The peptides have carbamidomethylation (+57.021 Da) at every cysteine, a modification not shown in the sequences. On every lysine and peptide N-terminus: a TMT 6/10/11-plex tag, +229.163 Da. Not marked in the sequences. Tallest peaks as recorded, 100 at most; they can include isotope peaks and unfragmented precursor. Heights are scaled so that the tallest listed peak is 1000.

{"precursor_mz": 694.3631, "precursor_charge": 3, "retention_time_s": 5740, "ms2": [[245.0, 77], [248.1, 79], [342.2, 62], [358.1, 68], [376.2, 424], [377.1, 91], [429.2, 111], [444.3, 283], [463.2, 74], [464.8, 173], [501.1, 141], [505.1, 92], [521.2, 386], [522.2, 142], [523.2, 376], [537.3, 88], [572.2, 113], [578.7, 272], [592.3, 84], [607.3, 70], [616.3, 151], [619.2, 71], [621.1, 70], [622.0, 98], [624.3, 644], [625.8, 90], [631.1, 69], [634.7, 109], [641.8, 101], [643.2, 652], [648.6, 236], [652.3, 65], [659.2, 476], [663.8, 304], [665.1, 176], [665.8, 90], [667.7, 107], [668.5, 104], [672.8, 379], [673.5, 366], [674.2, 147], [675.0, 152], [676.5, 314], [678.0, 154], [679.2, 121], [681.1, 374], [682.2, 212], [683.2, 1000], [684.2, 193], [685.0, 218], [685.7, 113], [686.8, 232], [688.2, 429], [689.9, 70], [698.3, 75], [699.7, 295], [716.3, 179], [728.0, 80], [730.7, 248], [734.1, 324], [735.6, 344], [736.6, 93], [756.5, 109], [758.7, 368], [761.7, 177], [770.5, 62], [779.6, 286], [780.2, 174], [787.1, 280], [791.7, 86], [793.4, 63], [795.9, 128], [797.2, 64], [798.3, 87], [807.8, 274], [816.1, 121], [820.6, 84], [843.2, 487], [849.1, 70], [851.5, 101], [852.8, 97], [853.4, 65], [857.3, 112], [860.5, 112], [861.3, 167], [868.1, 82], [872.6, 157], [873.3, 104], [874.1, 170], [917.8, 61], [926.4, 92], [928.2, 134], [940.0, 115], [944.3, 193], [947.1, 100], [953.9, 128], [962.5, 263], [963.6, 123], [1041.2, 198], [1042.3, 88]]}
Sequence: AQQGNEALDEICFK 0.99
Theoretical neutral mass: 2080.0665 Da | Explained intensity: 28% | Backbone bonds with an ion: 10 of 13 | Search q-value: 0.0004 | From protein: Integrator complex subunit 8 (Ints8, Q80V86) | Position in protein: 370-383 | Organism: Mus musculus | Neutral mass: 2080.067 Da
Marked peaks: y3 at 683.2, b10^2 at 643.2, prec-H2O^3 at 688.2, y1 at 376.2, b8^2 at 521.2, y2 at 523.2, y10^2 at 734.1, b11^2 at 699.7, b9^2 at 578.7, y3 isotope at 684.2, b7^2 at 464.8, b6 at 857.3, b2 at 429.2, y1 isotope at 377.1, y5^2 at 463.2, y1-H2O at 358.1, b13^2 at 853.4, y3^2 at 342.2

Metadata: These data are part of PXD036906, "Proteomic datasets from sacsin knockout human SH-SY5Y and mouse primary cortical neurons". The sample was obtained from Mus musculus. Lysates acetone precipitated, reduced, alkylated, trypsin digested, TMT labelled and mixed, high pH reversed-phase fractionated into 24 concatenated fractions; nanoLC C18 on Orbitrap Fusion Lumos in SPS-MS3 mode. For digestion, trypsin was used. Tandem mass spectra were obtained by CID. The fragment scans are low resolution (about ±0.5 m/z).